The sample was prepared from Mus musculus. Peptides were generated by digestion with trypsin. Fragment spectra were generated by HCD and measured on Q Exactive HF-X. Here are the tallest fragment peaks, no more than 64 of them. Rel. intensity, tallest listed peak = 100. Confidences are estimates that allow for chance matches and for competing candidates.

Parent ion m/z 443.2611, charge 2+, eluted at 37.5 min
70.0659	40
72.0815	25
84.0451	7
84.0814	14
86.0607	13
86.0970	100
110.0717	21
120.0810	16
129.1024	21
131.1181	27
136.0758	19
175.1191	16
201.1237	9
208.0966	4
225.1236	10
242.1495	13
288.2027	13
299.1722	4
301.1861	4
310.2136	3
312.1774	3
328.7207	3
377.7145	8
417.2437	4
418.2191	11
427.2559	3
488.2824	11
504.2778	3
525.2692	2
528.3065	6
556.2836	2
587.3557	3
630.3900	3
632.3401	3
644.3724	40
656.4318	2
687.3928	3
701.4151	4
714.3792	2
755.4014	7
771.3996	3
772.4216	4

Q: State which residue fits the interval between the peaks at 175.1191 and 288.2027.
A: The separation is 113.0836, consistent with leucine or isoleucine (L/I) at residue mass 113.0841.

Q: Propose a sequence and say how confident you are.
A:
1. LQGVAELR [99%]

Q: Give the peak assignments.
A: V immonium at 72.0815, E-18 immonium at 84.0451, L/I immonium at 86.0970, y1 at 175.1191, b2-17 at 225.1236, b2 at 242.1495, y2 at 288.2027, b3 at 299.1722, y7-18^2+ at 377.7145, y3 at 417.2437, y4 at 488.2824, y5 at 587.3557, y6 at 644.3724, y7-17 at 755.4014

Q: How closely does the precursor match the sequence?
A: Referenced to the computed m/z of 443.2613, the error is -0.4 ppm.

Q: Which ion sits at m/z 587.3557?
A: m/z 587.3557 = y5; the last 5 residues (VAELR), charge 1+.

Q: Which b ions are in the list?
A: b2 and b3.

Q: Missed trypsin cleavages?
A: There are none.